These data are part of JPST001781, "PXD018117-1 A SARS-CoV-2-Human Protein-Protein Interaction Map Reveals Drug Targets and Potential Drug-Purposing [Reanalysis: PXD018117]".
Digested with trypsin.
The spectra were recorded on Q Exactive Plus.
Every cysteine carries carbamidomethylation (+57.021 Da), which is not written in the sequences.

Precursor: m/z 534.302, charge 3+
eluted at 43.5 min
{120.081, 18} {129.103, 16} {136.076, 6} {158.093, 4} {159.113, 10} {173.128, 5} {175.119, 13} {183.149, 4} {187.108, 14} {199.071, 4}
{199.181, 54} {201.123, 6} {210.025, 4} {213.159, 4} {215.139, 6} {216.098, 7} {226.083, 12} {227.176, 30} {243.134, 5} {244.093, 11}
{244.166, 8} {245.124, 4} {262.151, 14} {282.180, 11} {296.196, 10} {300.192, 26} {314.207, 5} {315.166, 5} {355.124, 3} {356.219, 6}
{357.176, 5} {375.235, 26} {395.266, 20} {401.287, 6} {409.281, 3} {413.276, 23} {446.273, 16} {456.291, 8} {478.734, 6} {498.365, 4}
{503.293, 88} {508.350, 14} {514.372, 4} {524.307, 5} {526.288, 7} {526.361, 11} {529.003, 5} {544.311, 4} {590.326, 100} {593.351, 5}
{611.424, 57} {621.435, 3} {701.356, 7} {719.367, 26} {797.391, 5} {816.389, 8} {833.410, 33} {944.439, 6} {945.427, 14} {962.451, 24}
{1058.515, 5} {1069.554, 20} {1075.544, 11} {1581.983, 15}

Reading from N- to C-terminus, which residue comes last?
R, that is, arginine.

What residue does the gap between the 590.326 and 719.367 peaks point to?
Observed difference: 129.041. Matching residue: glutamate (E). Residue mass: 129.043.

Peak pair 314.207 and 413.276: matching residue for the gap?
The separation is 99.069, consistent with valine (V) at residue mass 99.068.

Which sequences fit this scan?
ILSVLLENESGALSR, confident

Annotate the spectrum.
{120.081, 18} [?] {129.103, 16} [?] {136.076, 6} [?] {158.093, 4} [y1-17] {159.113, 10} [internal SV-28] {173.128, 5} [internal LS-28] {175.119, 13} [y1] {183.149, 4} [?] {187.108, 14} [internal SV] {199.071, 4} [?]
{199.181, 54} [a2] {201.123, 6} [internal LS] {210.025, 4} [?] {213.159, 4} [internal VL] {215.139, 6} [internal LE-28] {216.098, 7} [internal SGA] {226.083, 12} [internal EN-18] {227.176, 30} [b2] {243.134, 5} [internal LE] {244.093, 11} [internal EN]
{244.166, 8} [?] {245.124, 4} [y2-17] {262.151, 14} [y2] {282.180, 11} [internal LSV-18] {296.196, 10} [b3-18] {300.192, 26} [internal LSV] {314.207, 5} [b3] {315.166, 5} [?] {355.124, 3} [?] {356.219, 6} [internal LLE]
{357.176, 5} [internal LEN] {375.235, 26} [y3] {395.266, 20} [b4-18] {401.287, 6} [?] {409.281, 3} [?] {413.276, 23} [b4] {446.273, 16} [y4] {456.291, 8} [?] {478.734, 6} [?] {498.365, 4} [a5]
{503.293, 88} [y5] {508.350, 14} [b5-18] {514.372, 4} [?] {524.307, 5} [?] {526.288, 7} [?] {526.361, 11} [b5] {529.003, 5} [?] {544.311, 4} [?] {590.326, 100} [y6] {593.351, 5} [?]
{611.424, 57} [?] {621.435, 3} [b6-18] {701.356, 7} [y7-18] {719.367, 26} [y7] {797.391, 5} [?] {816.389, 8} [y8-17] {833.410, 33} [y8] {944.439, 6} [y9-18] {945.427, 14} [y9-17] {962.451, 24} [y9]
{1058.515, 5} [y10-17] {1069.554, 20} [?] {1075.544, 11} [y10] {1581.983, 15} [?]

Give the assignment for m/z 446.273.
m/z 446.273 is identified as y4, representing the last 4 residues (ALSR), charge 1+.

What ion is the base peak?
Assignment for m/z 590.326: y6, i.e. the last 6 residues (SGALSR), charge 1+.

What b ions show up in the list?
b2, b3, b4 and b5.